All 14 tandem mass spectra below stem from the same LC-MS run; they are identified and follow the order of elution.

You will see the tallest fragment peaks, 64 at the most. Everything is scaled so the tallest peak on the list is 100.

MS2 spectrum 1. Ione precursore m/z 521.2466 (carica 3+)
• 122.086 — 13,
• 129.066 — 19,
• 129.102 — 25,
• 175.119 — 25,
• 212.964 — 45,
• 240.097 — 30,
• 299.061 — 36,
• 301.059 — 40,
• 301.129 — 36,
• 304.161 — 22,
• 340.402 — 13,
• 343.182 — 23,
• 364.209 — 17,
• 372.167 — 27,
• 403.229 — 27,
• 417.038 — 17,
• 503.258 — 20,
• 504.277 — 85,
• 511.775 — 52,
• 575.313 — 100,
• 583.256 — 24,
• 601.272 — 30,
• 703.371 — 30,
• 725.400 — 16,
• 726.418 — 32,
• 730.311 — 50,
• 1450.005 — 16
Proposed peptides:
  YHAASAEEQATVER | near certain
Cleavages seen: 10 of 13
Source protein: Small ribosomal subunit protein uS7m (MRPS7, Q3T040)
Location: 126-139
Residues whose order the peaks leave open: Y1-H2, A4-A6
Fragment assignments: 175.12 [y1], 301.13 [b2], 304.16 [y2], 343.18 [y6-H2O 2+], 372.17 [b3], 403.23 [y3], 504.28 [y4], 575.31 [y5], 583.26 [b6-H2O], 601.27 [b6], 703.37 [y6], 730.31 [b7]

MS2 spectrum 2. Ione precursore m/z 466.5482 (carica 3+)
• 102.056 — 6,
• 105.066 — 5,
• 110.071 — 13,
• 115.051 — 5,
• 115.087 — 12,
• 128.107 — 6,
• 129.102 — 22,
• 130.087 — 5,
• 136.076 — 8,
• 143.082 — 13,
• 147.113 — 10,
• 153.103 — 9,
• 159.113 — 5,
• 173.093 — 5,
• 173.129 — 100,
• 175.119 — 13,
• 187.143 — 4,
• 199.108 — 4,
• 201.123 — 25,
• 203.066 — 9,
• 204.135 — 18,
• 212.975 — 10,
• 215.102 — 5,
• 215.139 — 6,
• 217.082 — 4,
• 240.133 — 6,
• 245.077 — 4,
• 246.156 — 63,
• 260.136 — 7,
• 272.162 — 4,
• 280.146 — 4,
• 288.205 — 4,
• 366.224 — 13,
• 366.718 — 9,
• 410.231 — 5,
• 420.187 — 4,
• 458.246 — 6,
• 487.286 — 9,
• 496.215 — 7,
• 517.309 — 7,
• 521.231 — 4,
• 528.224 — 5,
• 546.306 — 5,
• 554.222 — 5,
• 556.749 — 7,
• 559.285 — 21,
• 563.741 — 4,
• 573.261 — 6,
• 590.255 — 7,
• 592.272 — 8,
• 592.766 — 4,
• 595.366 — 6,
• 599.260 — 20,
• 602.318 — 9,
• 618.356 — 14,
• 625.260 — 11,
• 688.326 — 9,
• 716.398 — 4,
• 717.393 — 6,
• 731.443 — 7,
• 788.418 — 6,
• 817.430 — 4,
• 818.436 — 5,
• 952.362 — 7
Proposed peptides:
  TVAATNM[Oxidation]NETSSR | very likely
Cleavages seen: 4 of 12
Residues whose order the peaks leave open: T1-V2, T5-S12
Fragment assignments: 102.06 [immonium E], 173.13 [a2], 175.12 [y1], 201.12 [b2], 272.16 [b3], 528.22 [y9 2+], 563.74 [y10 2+], 590.26 [y11-H2O 2+], 599.26 [y11 2+]

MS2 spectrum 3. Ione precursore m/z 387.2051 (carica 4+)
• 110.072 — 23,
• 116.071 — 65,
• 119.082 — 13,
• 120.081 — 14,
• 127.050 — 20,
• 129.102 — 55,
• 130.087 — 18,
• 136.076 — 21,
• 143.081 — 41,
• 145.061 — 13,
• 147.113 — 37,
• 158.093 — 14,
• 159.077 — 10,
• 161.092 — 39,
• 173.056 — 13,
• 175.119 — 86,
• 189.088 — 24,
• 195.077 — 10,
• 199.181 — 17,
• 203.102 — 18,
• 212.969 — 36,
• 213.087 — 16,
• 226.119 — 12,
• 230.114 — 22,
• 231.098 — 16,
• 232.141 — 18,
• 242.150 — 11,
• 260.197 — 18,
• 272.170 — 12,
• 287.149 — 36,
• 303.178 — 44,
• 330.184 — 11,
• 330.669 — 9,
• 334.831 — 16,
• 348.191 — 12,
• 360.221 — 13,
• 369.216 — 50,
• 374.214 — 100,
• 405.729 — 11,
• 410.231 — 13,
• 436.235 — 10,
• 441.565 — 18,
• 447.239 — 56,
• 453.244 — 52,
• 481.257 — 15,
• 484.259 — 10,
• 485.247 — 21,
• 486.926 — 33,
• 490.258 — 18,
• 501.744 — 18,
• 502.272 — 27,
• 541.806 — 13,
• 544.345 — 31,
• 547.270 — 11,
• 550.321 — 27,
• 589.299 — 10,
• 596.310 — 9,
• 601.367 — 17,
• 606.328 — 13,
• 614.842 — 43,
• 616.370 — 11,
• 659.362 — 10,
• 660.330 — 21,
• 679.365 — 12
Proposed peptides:
  STEEARKELQAAGR | near certain
Cleavages seen: 9 of 13
Source protein: Glucose-6-phosphate isomerase (GPI, Q3ZBD7)
Location: 441-454
Residues whose order the peaks leave open: A5-L9
Fragment assignments: 158.09 [y1-NH3], 161.09 [a2], 175.12 [y1], 189.09 [b2], 232.14 [y2], 303.18 [y3], 374.21 [y4], 410.23 [y11 3+], 453.24 [y12 3+], 485.25 [y5-NH3], 486.93 [y13 3+], 502.27 [y5], 541.81 [y10-NH3 2+], 550.32 [y10 2+], 606.33 [y11-NH3 2+], 614.84 [y11 2+], 679.37 [y12 2+]

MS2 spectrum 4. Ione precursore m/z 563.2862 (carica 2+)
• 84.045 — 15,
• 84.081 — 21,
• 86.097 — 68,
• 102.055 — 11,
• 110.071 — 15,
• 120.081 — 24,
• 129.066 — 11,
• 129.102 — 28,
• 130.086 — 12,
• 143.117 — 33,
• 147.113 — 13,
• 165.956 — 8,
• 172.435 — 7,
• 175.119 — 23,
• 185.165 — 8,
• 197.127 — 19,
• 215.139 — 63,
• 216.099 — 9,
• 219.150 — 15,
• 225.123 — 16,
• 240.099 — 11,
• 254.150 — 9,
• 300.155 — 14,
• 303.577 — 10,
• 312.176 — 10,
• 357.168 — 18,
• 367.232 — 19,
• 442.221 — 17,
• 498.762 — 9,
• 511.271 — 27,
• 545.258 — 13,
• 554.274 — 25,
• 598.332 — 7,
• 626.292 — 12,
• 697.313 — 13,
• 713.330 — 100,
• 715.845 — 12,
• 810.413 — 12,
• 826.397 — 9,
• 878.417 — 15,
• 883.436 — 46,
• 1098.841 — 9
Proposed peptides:
  EIGISDAQHR | near certain
Cleavages seen: 8 of 9
Source protein: Ankyrin repeat and SAM domain-containing protein 1A (ANKS1A, A0A3Q1MSQ6)
Location: 765-774
Residues whose order the peaks leave open: A7-Q8
Fragment assignments: 84.05 [immonium E-H2O], 86.10 [immonium L/I], 102.06 [a1], 110.07 [immonium H], 175.12 [y1], 215.14 [a2], 225.12 [b2-H2O], 300.16 [b3], 312.18 [y2], 357.17 [y6 2+], 442.22 [y8 2+], 498.76 [y9 2+], 511.27 [y4], 554.27 [precursor-H2O 2+], 626.29 [y5], 713.33 [y6], 883.44 [y8]

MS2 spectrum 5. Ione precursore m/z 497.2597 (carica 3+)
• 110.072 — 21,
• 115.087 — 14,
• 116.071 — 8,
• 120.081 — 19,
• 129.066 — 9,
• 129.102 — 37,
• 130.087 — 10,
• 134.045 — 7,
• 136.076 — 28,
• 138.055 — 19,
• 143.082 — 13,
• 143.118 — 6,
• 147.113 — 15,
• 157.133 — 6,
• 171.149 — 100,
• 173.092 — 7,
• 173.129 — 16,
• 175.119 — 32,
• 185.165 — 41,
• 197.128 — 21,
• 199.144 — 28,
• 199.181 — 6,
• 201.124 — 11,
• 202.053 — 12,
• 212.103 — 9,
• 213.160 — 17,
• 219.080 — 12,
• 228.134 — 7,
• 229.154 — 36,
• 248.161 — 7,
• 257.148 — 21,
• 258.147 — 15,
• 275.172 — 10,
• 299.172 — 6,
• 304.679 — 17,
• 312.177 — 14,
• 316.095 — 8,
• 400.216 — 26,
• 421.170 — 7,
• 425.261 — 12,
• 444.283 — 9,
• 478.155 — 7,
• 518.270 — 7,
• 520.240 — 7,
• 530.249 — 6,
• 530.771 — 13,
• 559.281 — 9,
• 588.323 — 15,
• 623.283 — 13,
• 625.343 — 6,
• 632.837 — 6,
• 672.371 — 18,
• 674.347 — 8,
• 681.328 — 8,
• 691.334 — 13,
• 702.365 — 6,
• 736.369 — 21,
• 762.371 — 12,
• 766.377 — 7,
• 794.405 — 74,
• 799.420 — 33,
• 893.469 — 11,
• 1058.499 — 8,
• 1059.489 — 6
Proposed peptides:
  AASSLANLAEGSKDR | very likely
Cleavages seen: 5 of 14
Source protein: WASH complex subunit 2A (WASHC2A, F1MTG3)
Location: 1146-1160
Residues whose order the peaks leave open: S3-L5, A6-L8, E10-D14
Fragment assignments: 115.09 [a2], 143.08 [b2], 175.12 [y1], 212.10 [b3-H2O], 530.77 [y10 2+], 674.35 [y13 2+], 691.33 [y6], 762.37 [y7], 799.42 [b9]
Likely co-fragmented peptide: VLAM[Oxidation]SGDPNYLHR/3 at m/z 496.91, with 213.16 [b2], 312.18 [y2], 425.26 [y3], 588.32 [y4], 702.37 [y5], 1058.50 [y9]

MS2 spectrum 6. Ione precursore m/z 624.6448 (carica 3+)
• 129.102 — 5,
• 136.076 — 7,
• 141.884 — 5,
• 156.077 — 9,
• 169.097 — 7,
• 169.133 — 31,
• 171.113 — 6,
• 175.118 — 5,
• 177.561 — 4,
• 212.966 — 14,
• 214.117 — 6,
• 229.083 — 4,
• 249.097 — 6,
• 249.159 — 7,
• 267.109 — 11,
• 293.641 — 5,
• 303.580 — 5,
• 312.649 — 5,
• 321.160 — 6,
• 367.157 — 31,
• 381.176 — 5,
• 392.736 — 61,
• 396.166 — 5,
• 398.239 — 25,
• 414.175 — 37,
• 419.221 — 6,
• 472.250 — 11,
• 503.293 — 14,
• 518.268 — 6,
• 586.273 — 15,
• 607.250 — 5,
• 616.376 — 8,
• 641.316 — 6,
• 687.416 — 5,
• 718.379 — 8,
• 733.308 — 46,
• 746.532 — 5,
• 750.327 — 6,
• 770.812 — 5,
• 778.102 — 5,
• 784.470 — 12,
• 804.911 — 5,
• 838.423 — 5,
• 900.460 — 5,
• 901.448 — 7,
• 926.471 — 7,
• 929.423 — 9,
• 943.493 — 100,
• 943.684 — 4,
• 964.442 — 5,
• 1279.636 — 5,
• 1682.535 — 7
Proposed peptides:
  RWENM[Oxidation]PVPQSLQTNR | very likely
Cleavages seen: 6 of 14
Source protein: Vacuolar protein-sorting-associated protein 36 (VPS36, A5PK00)
Location: 130-144
Residues whose order the peaks leave open: R1-N4, P6-V7, P8-Q9, S10-L11, Q12-N14
Fragment assignments: 175.12 [y1], 293.64 [b4 2+], 367.16 [b5 2+], 472.25 [y8 2+], 518.27 [y4], 586.27 [b4], 718.38 [y6], 733.31 [b5], 926.47 [y8-NH3], 929.42 [b7], 943.49 [y8]

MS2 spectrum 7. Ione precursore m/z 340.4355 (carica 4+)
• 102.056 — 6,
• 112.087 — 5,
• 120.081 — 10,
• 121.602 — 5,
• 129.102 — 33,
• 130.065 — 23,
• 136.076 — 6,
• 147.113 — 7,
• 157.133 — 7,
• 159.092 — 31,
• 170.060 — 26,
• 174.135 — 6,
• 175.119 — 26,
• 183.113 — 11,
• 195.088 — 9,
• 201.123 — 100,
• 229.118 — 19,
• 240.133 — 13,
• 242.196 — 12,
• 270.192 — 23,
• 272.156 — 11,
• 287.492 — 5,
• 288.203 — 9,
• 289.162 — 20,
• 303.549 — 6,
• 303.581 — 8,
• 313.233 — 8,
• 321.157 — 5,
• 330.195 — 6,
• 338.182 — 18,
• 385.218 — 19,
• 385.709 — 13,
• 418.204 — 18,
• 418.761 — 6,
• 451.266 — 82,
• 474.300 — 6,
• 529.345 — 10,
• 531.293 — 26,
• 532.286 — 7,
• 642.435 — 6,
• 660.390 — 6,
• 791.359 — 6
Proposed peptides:
  RIDWEKLENR | near certain
Cleavages seen: 7 of 9
Source protein: Protein kinase C alpha type (PRKCA, P04409)
Location: 599-608
Residues whose order the peaks leave open: R1-I2, W4-E5
Fragment assignments: 102.06 [immonium E], 112.09 [immonium R-NH3], 159.09 [immonium W], 175.12 [y1], 242.20 [a2], 270.19 [b2], 289.16 [y2], 330.20 [y5 2+], 385.22 [b3], 385.71 [y6-H2O 2+], 418.20 [y3], 531.29 [y4]

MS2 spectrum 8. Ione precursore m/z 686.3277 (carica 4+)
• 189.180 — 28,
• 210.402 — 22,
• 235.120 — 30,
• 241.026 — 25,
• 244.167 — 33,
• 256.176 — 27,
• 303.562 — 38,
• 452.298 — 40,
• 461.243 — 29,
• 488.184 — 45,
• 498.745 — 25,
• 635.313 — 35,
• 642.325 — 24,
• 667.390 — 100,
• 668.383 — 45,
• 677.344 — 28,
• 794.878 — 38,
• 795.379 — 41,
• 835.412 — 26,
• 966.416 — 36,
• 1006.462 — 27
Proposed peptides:
  RVPVSQPGM[Oxidation]ADPHQLFDDTSSAQSR | very likely
Cleavages seen: 7 of 24
Source protein: Protein YIF1 (YIF1B, A0A3Q1MRZ8)
Location: 19-43
Residues whose order the peaks leave open: R1-V2, P3-V4, S5-Q6, P7-D11, P12-F16, D17-T19, A22-R25
Fragment assignments: 235.12 [int PH], 256.18 [b2], 452.30 [b4], 461.24 [y4], 488.18 [int PGM[Oxidation]AD], 635.31 [y6], 667.39 [b6], 794.88 [y14 2+], 795.38 [y14 2+ isotope], 966.42 [y9]

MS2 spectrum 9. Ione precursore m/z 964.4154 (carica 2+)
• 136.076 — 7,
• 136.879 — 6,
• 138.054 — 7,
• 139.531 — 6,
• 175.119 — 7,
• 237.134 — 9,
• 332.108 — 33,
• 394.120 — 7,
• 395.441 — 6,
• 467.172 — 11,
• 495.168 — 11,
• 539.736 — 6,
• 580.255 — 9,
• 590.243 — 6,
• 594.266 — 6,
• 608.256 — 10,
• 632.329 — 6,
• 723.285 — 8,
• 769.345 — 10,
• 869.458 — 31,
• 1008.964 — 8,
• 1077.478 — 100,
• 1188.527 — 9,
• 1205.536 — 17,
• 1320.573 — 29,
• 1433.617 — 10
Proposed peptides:
  TDDYLDQPC[Propionamide]C[Propionamide]ETINR | near certain
Cleavages seen: 7 of 14
Source protein: Rab GDP dissociation inhibitor beta (GDI2, P50397)
Location: 194-208
Residues whose order the peaks leave open: T1-D3, P8-C10, E11-N14
Fragment assignments: 136.08 [immonium Y], 175.12 [y1], 332.11 [b3], 467.17 [a4], 495.17 [b4], 590.24 [b5-H2O], 594.27 [y9-H2O 2+], 608.26 [b5], 632.33 [y5], 723.29 [b6], 1077.48 [y8], 1188.53 [y9-NH3], 1205.54 [y9], 1320.57 [y10]

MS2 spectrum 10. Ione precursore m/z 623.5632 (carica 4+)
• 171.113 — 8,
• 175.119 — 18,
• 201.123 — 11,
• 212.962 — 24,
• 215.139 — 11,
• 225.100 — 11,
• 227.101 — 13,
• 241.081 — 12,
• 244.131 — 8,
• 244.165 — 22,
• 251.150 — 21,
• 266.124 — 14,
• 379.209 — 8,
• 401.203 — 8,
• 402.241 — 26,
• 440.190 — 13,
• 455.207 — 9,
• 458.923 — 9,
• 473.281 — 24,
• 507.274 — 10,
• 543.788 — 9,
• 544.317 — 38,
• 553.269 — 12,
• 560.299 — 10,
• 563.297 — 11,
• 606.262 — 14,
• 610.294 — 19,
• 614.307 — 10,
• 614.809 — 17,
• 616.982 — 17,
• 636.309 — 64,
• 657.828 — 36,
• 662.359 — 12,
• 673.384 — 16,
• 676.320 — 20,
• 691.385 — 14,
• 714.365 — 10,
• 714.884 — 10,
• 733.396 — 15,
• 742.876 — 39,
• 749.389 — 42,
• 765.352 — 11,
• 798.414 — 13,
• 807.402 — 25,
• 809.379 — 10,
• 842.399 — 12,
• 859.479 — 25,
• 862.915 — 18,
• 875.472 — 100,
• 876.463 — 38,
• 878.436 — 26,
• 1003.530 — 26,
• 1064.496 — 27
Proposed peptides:
  IHQQELEEGISSHQPSFAALNR | near certain
Cleavages seen: 18 of 21
Source protein: Utrophin (UTRN, A0AAA9TJR2)
Location: 2021-2042
Residues whose order the peaks leave open: I1-H2, P15-S16, L20-N21
Fragment assignments: 171.11 [int GI], 175.12 [y1], 201.12 [int IS], 251.15 [b2], 266.12 [int HQ], 379.21 [b3], 402.24 [y3], 440.19 [int SSHQ], 473.28 [y4], 507.27 [b4], 544.32 [y5], 614.31 [y11 2+], 636.31 [b5], 657.83 [y12 2+], 676.32 [b12 2+], 691.39 [y6], 714.37 [y13 2+], 742.88 [y14 2+], 749.39 [b6], 807.40 [y15 2+], 862.92 [y16-H2O 2+], 875.47 [y8], 878.44 [b7], 1003.53 [y9], 1064.50 [b9]

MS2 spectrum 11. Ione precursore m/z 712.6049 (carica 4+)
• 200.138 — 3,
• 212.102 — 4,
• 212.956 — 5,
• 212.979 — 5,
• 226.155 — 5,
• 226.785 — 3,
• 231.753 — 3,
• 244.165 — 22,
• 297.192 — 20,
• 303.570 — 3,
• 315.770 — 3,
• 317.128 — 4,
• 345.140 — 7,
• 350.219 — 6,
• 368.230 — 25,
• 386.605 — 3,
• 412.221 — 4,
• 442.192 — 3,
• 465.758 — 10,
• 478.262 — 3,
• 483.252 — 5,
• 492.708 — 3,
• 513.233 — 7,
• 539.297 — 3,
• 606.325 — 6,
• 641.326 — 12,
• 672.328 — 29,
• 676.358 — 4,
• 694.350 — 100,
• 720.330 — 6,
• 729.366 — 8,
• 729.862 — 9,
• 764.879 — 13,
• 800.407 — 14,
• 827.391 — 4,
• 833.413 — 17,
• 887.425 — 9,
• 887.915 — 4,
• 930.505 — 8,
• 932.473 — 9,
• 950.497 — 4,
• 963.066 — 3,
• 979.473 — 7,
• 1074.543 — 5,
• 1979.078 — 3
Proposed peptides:
  KEGGQYGLVAAC[Propionamide]AAGGQGHAMIVEAYPK | very likely
Cleavages seen: 10 of 27
Source protein: Trifunctional enzyme subunit beta, mitochondrial (HADHB, O46629)
Location: 448-475
Residues whose order the peaks leave open: K1-G7, G15-A20, M21-E24, A25-Y26, P27-K28
Fragment assignments: 226.16 [y2-H2O], 244.17 [y2], 317.13 [int AAC[Propionamide]], 478.26 [y4], 672.33 [y20 3+], 720.33 [b7], 729.37 [y14 2+], 729.86 [y14 2+ isotope], 764.88 [y15 2+], 800.41 [y16 2+], 833.41 [b8], 887.43 [y17 2+], 932.47 [b9], 950.50 [y8], 1074.54 [b11]

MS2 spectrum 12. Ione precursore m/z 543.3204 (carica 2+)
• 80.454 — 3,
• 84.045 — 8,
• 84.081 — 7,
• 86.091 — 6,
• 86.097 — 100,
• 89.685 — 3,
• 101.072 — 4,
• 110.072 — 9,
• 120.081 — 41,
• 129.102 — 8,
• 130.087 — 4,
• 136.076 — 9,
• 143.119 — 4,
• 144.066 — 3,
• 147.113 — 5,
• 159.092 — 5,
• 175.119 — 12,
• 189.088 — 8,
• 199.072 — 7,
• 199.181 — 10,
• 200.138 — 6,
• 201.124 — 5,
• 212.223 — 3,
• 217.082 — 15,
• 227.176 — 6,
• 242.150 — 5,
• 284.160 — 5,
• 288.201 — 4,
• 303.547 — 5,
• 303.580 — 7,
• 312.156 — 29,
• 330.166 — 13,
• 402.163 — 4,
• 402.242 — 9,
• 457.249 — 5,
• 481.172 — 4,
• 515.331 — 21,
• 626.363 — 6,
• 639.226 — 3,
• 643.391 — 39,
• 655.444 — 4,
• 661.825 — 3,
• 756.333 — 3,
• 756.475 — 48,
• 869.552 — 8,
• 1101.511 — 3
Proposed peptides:
  DTILQLNLR | near certain
Cleavages seen: 7 of 8
Source protein: Guanine nucleotide-binding protein subunit alpha-14 (GNA14, P38408)
Location: 342-350
Residues whose order the peaks leave open: D1-T2
Fragment assignments: 84.05 [immonium Q-NH3], 86.10 [immonium L/I], 101.07 [immonium Q], 175.12 [y1], 189.09 [a2], 199.07 [b2-H2O], 199.18 [int IL-CO], 217.08 [b2], 227.18 [int IL], 242.15 [int LQ], 288.20 [y2], 312.16 [b3-H2O], 330.17 [b3], 402.24 [y3], 515.33 [y4], 626.36 [y5-NH3], 643.39 [y5], 756.48 [y6], 869.55 [y7]

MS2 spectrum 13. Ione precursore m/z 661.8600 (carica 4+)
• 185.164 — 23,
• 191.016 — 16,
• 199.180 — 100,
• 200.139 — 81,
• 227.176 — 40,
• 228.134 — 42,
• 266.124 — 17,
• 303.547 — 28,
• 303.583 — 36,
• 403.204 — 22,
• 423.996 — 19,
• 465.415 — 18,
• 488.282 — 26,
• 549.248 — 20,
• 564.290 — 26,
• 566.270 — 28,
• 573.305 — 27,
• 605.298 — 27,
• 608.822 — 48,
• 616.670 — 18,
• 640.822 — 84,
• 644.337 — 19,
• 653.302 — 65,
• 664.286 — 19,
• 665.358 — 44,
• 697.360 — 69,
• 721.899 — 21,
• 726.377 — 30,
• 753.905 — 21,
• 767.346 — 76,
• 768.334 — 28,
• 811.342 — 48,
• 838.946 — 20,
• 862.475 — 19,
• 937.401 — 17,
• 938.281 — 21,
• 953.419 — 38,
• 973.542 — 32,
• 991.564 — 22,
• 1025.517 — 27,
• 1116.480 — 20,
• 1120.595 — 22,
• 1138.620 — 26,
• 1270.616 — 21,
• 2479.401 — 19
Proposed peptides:
  LLIEHQGISFLLAEM[Oxidation]AM[Oxidation]KVELAR | very likely
Cleavages seen: 8 of 22
Source protein: Medium-chain specific acyl-CoA dehydrogenase, mitochondrial (ACADM, Q3SZB4)
Location: 312-334
Residues whose order the peaks leave open: I3-S9, E14-A16, M17-V19, E20-R23
Fragment assignments: 199.18 [a2], 227.18 [b2], 488.28 [y4], 573.31 [y10-CH4SO 2+], 605.30 [y10 2+], 608.82 [y11-CH4SO 2+], 640.82 [y11 2+], 665.36 [y12-CH4SO 2+], 697.36 [y12 2+], 721.90 [y13-CH4SO 2+], 753.91 [y13 2+], 862.48 [y7], 973.54 [b9-H2O], 991.56 [b9], 1120.60 [b10-H2O], 1138.62 [b10]

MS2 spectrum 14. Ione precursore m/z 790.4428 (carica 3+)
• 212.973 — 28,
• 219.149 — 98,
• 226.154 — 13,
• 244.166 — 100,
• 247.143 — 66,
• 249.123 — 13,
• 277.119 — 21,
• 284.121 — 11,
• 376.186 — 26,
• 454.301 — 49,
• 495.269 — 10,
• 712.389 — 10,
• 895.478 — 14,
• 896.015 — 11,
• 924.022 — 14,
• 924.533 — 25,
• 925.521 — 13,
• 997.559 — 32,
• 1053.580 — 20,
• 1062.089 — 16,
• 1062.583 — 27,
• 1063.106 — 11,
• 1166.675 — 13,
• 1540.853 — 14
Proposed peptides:
  VFEFGGPEVLKLQSDVAVPIPK | very likely
Cleavages seen: 8 of 21
Source protein: Zeta-crystallin (CRYZ, O97764)
Location: 13-34
Residues whose order the peaks leave open: V1-F2, G5-K11, S14-V18, P19-I20, P21-K22
Fragment assignments: 219.15 [a2], 226.15 [y2-H2O], 244.17 [y2], 247.14 [b2], 249.12 [int FE-CO], 277.12 [int FE], 284.12 [int GPE], 376.19 [b3], 454.30 [y4], 924.02 [y18 2+], 925.52 [y9], 997.56 [y19 2+], 1053.58 [y10], 1062.09 [y20 2+], 1062.58 [y20 2+ isotope], 1166.68 [y11]

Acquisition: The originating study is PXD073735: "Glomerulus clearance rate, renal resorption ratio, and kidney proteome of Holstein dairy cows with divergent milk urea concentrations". Organism: Bos taurus. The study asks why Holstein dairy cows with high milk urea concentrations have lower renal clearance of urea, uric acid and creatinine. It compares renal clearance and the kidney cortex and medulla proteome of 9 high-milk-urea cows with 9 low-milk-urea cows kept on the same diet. Sample details: strain: German Holstein; material: kidney cortex and medulla; medium: total mixed ration, 15% crude protein. The protease here was trypsin. Acquisition was done on Q Exactive HF.